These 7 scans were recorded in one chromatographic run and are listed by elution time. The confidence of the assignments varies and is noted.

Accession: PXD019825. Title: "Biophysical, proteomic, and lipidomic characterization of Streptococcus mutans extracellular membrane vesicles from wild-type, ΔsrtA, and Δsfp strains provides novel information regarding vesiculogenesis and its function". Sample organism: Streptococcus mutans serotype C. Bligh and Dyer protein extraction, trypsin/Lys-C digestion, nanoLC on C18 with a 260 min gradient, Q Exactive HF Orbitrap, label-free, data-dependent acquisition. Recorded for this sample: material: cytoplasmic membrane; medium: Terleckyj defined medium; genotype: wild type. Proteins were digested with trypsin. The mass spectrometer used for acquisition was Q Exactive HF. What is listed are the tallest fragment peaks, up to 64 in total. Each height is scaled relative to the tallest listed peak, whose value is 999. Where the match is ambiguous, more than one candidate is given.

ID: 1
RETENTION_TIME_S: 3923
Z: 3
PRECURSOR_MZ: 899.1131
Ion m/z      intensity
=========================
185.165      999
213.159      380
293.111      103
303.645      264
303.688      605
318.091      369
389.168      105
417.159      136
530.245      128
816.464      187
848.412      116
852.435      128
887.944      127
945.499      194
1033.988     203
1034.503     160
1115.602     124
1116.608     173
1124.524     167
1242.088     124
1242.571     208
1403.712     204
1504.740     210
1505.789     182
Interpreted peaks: 185.17: a2, 213.16: b2, 293.11: internal YE, 318.09: internal SDD, 417.16: internal VSDD, 530.25: b5, 816.46: y7, 852.44: y16^2, 887.94: y17^2, 945.50: y8, 1033.99: y19^2, 1115.60: y10, 1242.09: y23^2, 1403.71: y13, 1504.74: y14
ID: LVSDDVYEAAQTSSNGLEASQVQKR
Certainty: very likely, 90%
Matched intensity: 65%

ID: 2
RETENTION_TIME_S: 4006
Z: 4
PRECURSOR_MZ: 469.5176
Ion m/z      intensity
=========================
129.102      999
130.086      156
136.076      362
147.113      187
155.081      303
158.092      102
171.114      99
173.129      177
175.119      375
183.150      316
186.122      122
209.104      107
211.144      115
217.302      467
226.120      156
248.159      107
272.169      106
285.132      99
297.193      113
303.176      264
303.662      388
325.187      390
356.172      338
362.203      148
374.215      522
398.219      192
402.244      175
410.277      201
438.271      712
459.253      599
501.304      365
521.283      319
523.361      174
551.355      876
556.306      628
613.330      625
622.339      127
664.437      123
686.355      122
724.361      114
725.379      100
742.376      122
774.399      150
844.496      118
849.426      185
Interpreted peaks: 158.09: y1-NH3, 175.12: y1, 226.12: b2-NH3, 303.18: y3, 374.22: y4, 521.28: y5, 844.50: y8
ID: KNEAAFLEKPILFAGAR
Certainty: very likely, 90%
Matched intensity: 15%
Likely interfering peptide: IPAGVLLEGPPGTGK (3+), giving 147.11: y1, 211.14: b2, 362.20: y4, 438.27: b5, 459.25: y5, 551.36: b6, 556.31: y6, 613.33: y7, 664.44: b7, 742.38: y8

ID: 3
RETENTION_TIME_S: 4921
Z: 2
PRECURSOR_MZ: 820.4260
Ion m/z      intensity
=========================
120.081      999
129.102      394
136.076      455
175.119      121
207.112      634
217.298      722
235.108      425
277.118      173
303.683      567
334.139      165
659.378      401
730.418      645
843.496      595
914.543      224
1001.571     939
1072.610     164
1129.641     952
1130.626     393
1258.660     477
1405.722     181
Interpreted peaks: 136.08: Y immonium, 175.12: y1, 1001.57: y11, 1072.61: y12
ID: M(ox)GYTVAIVGATGAVGTR
Certainty: toss-up, 60%

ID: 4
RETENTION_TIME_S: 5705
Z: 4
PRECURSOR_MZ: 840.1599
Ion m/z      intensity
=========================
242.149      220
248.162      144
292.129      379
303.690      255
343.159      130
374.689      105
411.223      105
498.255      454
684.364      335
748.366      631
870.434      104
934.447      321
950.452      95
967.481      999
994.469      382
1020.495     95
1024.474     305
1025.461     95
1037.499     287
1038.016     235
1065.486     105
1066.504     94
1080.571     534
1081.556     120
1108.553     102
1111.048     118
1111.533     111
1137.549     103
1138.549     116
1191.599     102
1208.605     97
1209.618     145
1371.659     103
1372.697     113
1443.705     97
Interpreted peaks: 242.15: internal QI, 248.16: y2, 292.13: b2, 411.22: y3, 498.26: y4, 950.45: y9-NH3, 967.48: y9, 1024.47: b8, 1037.50: y19^2, 1066.50: b18-H2O^2, 1080.57: y10, 1111.05: y20^2, 1137.55: b9, 1138.55: b9 isotope, 1191.60: y11-NH3, 1208.61: y11, 1371.66: b11
ID: YQKTEWTSIFSGLDSDKYQIGANNISYTK
Certainty: very likely, 90%
Matched intensity: 55%

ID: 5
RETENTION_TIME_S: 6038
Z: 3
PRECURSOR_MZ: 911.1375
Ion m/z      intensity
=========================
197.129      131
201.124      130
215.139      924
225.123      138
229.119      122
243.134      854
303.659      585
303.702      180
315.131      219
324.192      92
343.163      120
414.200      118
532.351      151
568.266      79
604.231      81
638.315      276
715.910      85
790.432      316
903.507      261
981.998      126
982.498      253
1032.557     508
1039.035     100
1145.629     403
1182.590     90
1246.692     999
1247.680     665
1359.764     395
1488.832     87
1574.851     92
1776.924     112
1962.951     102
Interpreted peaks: 201.12: internal VE-CO, 215.14: a2, 225.12: b2-H2O, 229.12: internal VE, 243.13: b2, 315.13: internal ENA, 324.19: b3-H2O, 343.16: internal VEN, 414.20: internal VENA, 532.35: y5, 568.27: b5-NH3, 638.32: b6-H2O, 790.43: y7, 903.51: y8, 982.00: y18^2, 982.50: y18^2 isotope, 1032.56: y9, 1145.63: y10, 1246.69: y11, 1359.76: y12, 1574.85: y14, 1776.92: y16, 1962.95: y18
ID: ELVENAIDADSSQITIEIEESGLKK
Certainty: very likely, 90%
Matched intensity: 77%

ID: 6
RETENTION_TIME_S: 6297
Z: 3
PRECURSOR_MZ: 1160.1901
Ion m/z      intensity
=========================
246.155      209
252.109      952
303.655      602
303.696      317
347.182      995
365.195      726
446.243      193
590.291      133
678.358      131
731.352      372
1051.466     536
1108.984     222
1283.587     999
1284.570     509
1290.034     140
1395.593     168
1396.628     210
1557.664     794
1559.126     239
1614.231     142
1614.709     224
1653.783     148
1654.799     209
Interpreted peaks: 246.16: y2, 252.11: b2, 347.18: b3-H2O, 365.20: b3, 678.36: y5, 1051.47: y19^2, 1108.98: y20^2, 1395.59: y25^2, 1557.66: y28^2, 1614.23: y29^2
ID: HNLPQVNVMNDDGTMNELAGEFAGMDRFEAR
Certainty: toss-up, 60%

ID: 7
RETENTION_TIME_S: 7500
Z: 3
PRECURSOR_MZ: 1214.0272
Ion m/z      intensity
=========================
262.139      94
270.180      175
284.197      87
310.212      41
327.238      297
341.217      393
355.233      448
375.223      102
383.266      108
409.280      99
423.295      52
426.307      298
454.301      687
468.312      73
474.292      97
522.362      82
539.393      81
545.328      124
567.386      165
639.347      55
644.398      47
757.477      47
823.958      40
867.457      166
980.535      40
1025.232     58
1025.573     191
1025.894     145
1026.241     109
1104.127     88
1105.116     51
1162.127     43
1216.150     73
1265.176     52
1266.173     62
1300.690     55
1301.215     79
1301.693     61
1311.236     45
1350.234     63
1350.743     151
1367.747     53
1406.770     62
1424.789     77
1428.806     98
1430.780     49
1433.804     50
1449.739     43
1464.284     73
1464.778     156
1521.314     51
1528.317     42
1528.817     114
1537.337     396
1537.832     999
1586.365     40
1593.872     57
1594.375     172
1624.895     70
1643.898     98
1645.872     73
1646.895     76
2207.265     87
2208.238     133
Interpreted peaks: 262.14: y2, 270.18: internal GLV, 284.20: internal IGL, 310.21: internal VIP, 327.24: a4, 355.23: b4, 375.22: y3, 383.27: internal IGLV, 423.30: internal LVIP, 426.31: a5, 454.30: b5, 474.29: y4, 539.39: a6, 545.33: y5, 567.39: b6, 639.35: internal PELNGK, 644.40: y6, 757.48: y7, 1104.13: y22^2, 1367.75: y27^2, 1428.81: y14, 1433.80: b29-NH3^2, 1528.32: y30-H2O^2, 1528.82: y30-NH3^2, 1537.34: y30^2, 1537.83: y30^2 isotope, 1593.87: y31^2, 1594.38: y31^2 isotope, 1624.90: y16, 2207.27: y22
ID: AIGLVIPELNGKLDGAAQRVPVPTGSVTELVAVLDK
Certainty: very likely, 90%
Matched intensity: 63%